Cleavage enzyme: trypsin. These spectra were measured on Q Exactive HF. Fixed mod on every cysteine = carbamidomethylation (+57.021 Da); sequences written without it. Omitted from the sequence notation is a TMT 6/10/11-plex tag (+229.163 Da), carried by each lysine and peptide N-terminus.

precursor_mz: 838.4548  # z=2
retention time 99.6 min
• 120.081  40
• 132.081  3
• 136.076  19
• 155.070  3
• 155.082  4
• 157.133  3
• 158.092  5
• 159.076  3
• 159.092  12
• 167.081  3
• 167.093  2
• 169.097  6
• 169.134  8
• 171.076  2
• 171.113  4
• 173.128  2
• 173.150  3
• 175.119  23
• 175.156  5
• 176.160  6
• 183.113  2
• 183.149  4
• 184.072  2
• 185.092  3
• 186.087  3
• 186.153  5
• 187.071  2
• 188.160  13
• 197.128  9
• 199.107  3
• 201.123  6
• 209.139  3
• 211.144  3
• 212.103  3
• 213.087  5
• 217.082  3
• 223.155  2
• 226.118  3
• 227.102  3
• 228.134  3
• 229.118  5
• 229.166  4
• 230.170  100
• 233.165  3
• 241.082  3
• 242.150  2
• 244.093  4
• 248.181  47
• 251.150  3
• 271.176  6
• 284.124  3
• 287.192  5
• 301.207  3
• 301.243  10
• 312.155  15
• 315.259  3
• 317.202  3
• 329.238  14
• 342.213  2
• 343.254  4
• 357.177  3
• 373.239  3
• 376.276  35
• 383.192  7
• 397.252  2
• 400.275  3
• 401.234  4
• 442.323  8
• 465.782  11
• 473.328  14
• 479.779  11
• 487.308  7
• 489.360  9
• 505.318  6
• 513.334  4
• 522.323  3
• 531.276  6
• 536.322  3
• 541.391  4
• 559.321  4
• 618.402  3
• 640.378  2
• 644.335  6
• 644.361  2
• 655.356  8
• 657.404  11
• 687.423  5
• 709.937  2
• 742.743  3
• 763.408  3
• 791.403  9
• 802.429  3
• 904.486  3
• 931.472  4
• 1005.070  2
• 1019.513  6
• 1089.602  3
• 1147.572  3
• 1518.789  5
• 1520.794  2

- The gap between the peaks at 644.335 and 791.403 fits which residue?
  Between the peaks lies a gap of 147.068, matching phenylalanine (F), for which the residue mass is 147.068.

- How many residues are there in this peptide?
  It has 13 residues.

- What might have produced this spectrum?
  GNWGFLDQVAALR (very likely)

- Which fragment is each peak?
  120.081  Imm-F
158.092  y1-NH3
159.092  Imm-W
175.119  y1
230.170  cleaved tag
242.150  int. VAA
271.176  y2-NH3
287.192  b1
342.213  y3-NH3
357.177  int. LDQ
373.239  a2
401.234  b2
559.321  a3
640.378  y6-NH3
644.335  b4
657.404  y6
763.408  a5
791.403  b5
904.486  b6
1019.513  b7
1089.602  y10
1147.572  b8

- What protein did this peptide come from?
  Carboxylic ester hydrolase (Ces2g, E9PV38), residues 195 to 207; the same sequence is also encoded elsewhere (other genes: 1).

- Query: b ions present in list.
  b1, b2, b4, b5, b6, b7 and b8.

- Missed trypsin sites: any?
  There are none.

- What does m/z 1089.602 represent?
  m/z 1089.602, ion y10, the last 10 residues (GFLDQVAALR), charge 1+.